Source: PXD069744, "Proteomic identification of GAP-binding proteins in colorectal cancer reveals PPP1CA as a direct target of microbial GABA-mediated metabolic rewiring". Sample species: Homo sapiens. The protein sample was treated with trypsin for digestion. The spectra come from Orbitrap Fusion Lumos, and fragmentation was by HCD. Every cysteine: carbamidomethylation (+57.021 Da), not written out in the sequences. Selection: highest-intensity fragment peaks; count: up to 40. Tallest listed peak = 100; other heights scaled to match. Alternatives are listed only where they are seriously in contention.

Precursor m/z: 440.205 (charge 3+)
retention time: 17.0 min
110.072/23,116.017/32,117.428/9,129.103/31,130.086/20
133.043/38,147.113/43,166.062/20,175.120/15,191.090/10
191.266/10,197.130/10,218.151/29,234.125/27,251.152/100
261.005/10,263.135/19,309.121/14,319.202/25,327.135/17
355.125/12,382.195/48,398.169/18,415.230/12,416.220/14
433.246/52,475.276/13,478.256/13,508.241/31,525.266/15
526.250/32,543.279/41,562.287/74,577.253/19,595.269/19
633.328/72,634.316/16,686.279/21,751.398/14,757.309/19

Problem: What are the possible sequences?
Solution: IHMGSCAENTAK (99%)

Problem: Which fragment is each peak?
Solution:
110.072,immonium H
129.103,y1-H2O+
130.086,y1-NH3+
133.043,immonium C(cam)
147.113,y1+
218.151,y2+
251.152,b2+
319.202,y3+
382.195,b3+
415.230,y4-H2O+
416.220,y4-NH3+
433.246,y4+
508.241,b5-H2O+
526.250,b5+
562.287,y5+
633.328,y6+
686.279,b6+
757.309,b7+

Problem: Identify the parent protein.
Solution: Acetyl-CoA acetyltransferase, mitochondrial (ACAT1, P24752), residues 191 to 202.

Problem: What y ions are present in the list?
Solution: y1, y2, y3, y4, y5 and y6.

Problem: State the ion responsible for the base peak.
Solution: The signal at m/z 251.152 is annotated b2+: the first 2 residues (IH), charge 1+.

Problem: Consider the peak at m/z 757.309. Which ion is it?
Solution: m/z 757.309 represents b7+, namely the first 7 residues (IHMGSCA), charge 1+.